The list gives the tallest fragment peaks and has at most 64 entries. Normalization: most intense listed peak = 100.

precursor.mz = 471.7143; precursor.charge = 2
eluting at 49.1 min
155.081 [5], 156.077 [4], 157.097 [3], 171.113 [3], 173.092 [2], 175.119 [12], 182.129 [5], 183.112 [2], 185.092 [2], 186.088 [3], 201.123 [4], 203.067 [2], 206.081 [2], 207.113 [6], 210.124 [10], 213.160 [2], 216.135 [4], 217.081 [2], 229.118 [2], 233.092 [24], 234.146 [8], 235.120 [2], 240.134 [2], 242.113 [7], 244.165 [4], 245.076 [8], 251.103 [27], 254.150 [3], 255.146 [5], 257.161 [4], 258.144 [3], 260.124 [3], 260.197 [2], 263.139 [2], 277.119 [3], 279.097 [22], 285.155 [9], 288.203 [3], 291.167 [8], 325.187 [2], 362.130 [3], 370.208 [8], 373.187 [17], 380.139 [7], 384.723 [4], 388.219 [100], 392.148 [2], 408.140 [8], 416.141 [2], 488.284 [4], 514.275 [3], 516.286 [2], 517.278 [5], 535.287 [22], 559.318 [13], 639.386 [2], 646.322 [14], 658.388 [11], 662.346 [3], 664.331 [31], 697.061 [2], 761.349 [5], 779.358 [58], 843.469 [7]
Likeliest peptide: YDEFPGSK, very strong
Modifications: none | Chemical formula: C43H59N9O15 | Share of listed intensity explained: 62% | Backbone bonds with an ion: 6 of 7 | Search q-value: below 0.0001 | Measured neutral mass: 941.414 Da
Interpreted peaks: internal PG (155.081), y2-H2O (216.135), internal DE-CO (217.081), y2 (234.146), internal PGS (242.113), internal DE (245.076), a2 (251.103), internal EF (277.119), b2 (279.097), y3 (291.167), y4-H2O (370.208), y4 (388.219), internal DEF (392.148), b3 (408.140), y5-H2O (517.278), y5 (535.287), y6-H2O (646.322), y6 (664.331), y7-H2O (761.349), y7 (779.358)

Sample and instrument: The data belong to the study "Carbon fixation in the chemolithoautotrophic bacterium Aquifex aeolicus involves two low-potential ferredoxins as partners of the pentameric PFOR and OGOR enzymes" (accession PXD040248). In terms of species, the sample is from Aquifex aeolicus. Sample details: strain: VF5; material: cells; medium: SME mineral medium with thiosulfate under H2/CO2; time: late exponential phase; extract: total protein extract (5% SDS), S-Trap digestion. The sample was digested using trypsin. Acquired on Q Exactive with HCD.